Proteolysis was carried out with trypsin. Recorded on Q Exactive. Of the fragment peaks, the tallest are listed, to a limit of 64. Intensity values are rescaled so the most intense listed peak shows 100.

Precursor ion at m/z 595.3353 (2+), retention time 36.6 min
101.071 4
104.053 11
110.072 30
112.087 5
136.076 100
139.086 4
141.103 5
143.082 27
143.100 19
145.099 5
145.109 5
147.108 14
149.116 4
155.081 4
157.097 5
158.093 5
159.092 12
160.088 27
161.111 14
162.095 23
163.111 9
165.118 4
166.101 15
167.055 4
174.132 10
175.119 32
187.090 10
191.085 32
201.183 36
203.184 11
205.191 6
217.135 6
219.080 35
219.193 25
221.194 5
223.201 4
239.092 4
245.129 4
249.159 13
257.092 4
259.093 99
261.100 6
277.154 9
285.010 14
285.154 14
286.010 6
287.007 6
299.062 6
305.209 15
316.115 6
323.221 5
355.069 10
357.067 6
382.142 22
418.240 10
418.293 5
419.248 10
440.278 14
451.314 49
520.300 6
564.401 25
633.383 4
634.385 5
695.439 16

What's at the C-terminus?
The residue is lysine (K).

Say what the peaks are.
y1 +K(itraq8) (451.314), y2 +I (564.401), y3 +M (695.439), b2 +SM (219.080), b3 +Y (382.142), a2 (191.085), M immonium (104.053), Y immonium (136.076), tag ion (305.209)

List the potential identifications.
SMYLMIK(itraq8) 95%